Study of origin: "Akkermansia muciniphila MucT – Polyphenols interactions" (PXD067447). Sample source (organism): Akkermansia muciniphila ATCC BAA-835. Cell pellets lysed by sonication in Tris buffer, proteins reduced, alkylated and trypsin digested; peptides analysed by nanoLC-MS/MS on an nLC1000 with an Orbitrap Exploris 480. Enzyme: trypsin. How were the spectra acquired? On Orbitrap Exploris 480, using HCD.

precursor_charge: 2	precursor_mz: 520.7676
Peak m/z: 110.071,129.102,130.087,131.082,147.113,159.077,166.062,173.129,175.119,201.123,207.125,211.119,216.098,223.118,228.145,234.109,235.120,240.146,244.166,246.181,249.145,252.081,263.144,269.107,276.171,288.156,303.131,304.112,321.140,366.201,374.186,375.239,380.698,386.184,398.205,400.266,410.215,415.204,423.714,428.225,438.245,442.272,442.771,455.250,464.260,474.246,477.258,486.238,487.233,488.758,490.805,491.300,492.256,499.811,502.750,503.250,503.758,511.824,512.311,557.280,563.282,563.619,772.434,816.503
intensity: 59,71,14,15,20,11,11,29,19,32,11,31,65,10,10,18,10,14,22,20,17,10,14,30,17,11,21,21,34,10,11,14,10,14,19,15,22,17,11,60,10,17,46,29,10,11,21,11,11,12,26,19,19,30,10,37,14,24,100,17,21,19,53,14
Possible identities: {"MHGLSDKPR": "95%"}
PTMs: none | Formula: C43H73N15O13S | Theoretical neutral mass: 1039.5233 Da | Mass error: -2.5 ppm | Backbone bonds with an ion: 4 of 8 | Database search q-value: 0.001
Peak annotations: {"H immonium": 110.071, "y1+": 175.119, "y4-H2O++": 249.145, "b2+": 269.107, "b6++": 321.140, "y3+": 400.266, "y8++": 455.250, "y7+": 772.434}